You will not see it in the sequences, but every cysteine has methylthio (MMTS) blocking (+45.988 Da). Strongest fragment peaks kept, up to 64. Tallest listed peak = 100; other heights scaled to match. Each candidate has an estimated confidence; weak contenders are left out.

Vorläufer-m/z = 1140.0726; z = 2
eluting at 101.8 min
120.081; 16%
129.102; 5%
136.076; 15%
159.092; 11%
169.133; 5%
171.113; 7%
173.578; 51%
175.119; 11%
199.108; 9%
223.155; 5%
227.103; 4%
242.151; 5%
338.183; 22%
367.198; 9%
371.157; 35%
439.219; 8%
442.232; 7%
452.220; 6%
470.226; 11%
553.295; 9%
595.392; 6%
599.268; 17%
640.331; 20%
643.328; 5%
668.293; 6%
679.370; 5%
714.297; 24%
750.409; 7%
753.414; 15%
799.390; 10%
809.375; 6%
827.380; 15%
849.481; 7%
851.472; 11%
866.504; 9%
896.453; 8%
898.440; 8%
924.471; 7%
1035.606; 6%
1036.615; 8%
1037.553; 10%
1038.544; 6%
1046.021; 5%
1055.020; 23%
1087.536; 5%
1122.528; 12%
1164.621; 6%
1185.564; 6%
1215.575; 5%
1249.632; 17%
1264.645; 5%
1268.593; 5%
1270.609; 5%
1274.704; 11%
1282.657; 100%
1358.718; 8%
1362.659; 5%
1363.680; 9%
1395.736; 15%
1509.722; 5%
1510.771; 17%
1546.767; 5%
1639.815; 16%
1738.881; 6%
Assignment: AVPTGDVEDLPCGLLLSSVGYK
Conf.: high, 99%
PTMs: only the fixed ones; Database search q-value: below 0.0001; Stretches of unproven order: A1-V2, P3-D6, P11-C12, G13-L14, S18-V19, G20-K22
Fragment annotation: y1-H2O = 129.102, imm. Y = 136.076, b2 = 171.113, y3 = 367.198, internal PTGD = 371.157, internal PTGDV = 470.226, y5 = 553.295, internal PTGDVE = 599.268, b7 = 640.331, internal PCGLLL = 643.328, y7 = 753.414, y8-NH3 = 849.481, y8 = 866.504, y10 = 1036.615, y20-H2O++ = 1046.021, y20++ = 1055.020, y12-H2O = 1264.645, y12 = 1282.657, y13 = 1395.736, y14 = 1510.771, b16 = 1639.815, y16 = 1738.881

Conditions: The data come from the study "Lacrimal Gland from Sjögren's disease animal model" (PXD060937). The origin of the sample is Mus musculus. Sample details: material: lacrimal gland; strain: NOR/LtJ (NOD-derived); health: Sjögren's disease model (dry eye); time: 38 weeks of age; extract: urea lysate, S-Trap tryptic digest. The proteins had been digested by trypsin. The instrument was Orbitrap Fusion ETD, and the fragmentation method was HCD.